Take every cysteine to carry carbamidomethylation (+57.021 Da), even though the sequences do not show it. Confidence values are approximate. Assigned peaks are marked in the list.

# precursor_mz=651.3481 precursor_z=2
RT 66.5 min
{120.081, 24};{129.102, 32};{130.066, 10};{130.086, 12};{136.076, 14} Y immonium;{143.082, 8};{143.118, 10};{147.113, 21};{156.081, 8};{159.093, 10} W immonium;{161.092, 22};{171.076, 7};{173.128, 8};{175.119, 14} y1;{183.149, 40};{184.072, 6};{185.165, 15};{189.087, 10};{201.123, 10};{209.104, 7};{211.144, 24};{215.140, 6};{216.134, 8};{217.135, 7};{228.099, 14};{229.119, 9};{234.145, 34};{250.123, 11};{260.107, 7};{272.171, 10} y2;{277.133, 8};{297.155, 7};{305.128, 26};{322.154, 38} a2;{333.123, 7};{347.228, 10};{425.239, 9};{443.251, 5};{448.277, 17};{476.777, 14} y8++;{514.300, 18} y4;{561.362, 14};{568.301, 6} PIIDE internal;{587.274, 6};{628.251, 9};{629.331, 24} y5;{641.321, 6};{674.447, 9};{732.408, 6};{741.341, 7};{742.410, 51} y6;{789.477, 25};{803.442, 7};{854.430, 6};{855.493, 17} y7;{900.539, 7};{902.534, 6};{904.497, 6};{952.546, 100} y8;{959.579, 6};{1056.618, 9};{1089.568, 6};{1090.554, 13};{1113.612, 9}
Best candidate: WYPIIDEIPR
ID confidence: confident
PTMs: none; Elemental formula: C63H92N14O16; Calculated monoisotopic mass: 1300.6816 Da; Error: +0.1 ppm

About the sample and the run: The sample: organism: Metallosphaera javensis; material: whole cells; treatment: none (host monoculture). Digestion enzyme: trypsin. Fragmentation by HCD; spectra measured on Orbitrap Exploris 480.